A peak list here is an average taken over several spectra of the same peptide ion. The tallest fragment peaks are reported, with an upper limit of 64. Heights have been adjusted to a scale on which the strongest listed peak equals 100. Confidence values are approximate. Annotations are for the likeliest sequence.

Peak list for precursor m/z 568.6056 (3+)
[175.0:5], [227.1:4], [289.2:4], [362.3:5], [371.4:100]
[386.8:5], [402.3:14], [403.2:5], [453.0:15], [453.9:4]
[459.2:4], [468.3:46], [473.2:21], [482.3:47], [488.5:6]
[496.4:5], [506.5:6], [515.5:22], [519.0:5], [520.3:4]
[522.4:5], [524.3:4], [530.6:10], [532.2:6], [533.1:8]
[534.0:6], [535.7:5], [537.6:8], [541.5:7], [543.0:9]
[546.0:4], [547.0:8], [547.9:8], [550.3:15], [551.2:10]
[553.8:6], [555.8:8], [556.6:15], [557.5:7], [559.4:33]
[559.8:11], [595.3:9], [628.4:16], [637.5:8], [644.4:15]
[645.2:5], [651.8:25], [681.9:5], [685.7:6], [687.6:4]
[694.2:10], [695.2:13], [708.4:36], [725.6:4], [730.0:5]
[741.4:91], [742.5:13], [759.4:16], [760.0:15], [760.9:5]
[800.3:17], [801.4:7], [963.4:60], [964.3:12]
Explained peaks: 371.4 -> y(6)++ | 741.4 -> y(6) | 963.4 -> b(7) | 482.3 -> b(7)++ | 708.4 -> b(11)++ | 651.8 -> b(10)++ | 473.2 -> b(7)-H2O++ | 800.3 -> b(6) | 453.0 -> y(7)++ | 644.4 -> y(5) | 402.3 -> y(3) | 742.5 -> y(6) isotope | 964.3 -> b(7) isotope | 530.6 -> b(8)++ | 595.3 -> b(9)++ | 801.4 -> b(6) isotope | 403.2 -> y(3) isotope | 289.2 -> y(2)
Top candidate: SDRDYYYPELLNR [high]
Molecular formula: C76H110N20O25
Explained intensity: 55%
Bonds covered: 6 of 12
Species: Schizosaccharomyces pombe

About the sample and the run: This sample is of Schizosaccharomyces pombe origin. Fragmentation was done with CID. Fragment masses are of low resolution, good to about 0.5 m/z.